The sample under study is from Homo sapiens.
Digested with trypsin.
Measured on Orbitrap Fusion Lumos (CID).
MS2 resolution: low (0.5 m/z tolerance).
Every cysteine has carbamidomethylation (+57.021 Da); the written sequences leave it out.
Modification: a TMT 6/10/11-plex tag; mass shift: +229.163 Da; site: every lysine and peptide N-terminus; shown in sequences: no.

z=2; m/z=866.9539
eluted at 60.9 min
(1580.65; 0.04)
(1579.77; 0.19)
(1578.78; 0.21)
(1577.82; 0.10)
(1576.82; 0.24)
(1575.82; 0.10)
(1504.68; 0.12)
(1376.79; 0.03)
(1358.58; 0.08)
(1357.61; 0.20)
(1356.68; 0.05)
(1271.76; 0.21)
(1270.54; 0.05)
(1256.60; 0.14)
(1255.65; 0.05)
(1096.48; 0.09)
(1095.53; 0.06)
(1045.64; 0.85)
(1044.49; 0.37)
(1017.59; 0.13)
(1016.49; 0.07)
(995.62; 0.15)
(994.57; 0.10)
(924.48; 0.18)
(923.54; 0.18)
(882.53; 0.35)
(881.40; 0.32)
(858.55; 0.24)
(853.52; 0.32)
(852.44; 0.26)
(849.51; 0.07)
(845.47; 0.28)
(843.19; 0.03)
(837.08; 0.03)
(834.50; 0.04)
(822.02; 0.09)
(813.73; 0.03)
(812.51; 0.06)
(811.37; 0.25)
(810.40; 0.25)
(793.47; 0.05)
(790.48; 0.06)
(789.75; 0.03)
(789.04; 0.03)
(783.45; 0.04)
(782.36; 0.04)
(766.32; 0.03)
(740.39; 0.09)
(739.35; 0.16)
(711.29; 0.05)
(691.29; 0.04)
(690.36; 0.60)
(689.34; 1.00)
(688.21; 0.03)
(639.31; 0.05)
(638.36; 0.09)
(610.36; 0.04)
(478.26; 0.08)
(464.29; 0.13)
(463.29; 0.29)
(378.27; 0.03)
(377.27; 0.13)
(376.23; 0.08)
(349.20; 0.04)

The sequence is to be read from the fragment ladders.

The precursor, m/z 866.9539 with charge state 2+, has neutral mass 1731.893 Da.

From the C-terminus, the y series, with water plus one proton (19.018) as its origin:
y1 376.23: +357.21 = K(+229.16)
y2 463.29: +87.06 = S
y4 689.34: +226.05 = a gap that fits E + P, or L/I + L/I (order open)
y5 852.44: +163.10 = Y
y6 923.54: +71.10 = A
y7 994.57: +71.03 = A
y8 1095.53: +100.96 = T
y9 1255.65: +160.12 = C(+57.02)
y10 1356.68: +101.03 = T
The whole peptide (MH+) lies 376.22 above the last y ion, matching F with the terminal +229.16

Starting from a proton (1.007), the b series reads from the N-terminus:
b1 377.27: +376.26 = F with the terminal +229.16
b2 478.26: +100.99 = T
b3 638.36: +160.10 = C(+57.02)
b4 739.35: +100.99 = T
b5 810.40: +71.05 = A
b6 881.40: +71.00 = A
b7 1044.49: +163.09 = Y
b9 1270.54: +226.05 = a gap that fits E + P, or L/I + L/I (order open)
b10 1357.61: +87.07 = S
From the last b ion to the whole peptide (MH+ - H2O): 357.28 = K(+229.16)

Combined: FTCTAAY<gap 226.05>SK. These steps give only the mass of each gap.

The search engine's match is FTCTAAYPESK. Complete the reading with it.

226.05: PE, 226.095 by calculation
Peptide mass: 1731.891 Da (calculated).

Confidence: 99%
Peak labels: 689.34 y4 | 1044.49 b7 | 881.40 b6 | 463.29 y2 | 852.44 y5 | 810.40 b5 | 1357.61 b10 | 923.54 y6 | 739.35 b4 | 377.27 b1 | 994.57 y7 | 740.39 b4 isotope | 638.36 b3 | 376.23 y1 | 478.26 b2 | 1358.58 b10 isotope | 1016.49 a7 | 1095.53 y8 | 639.31 b3 isotope | 1270.54 b9 | 1255.65 y9 | 711.29 a4 | 1356.68 y10 | 834.50 y5-H2O | 610.36 a3 | 782.36 a5 | 349.20 a1 | 378.27 b1 isotope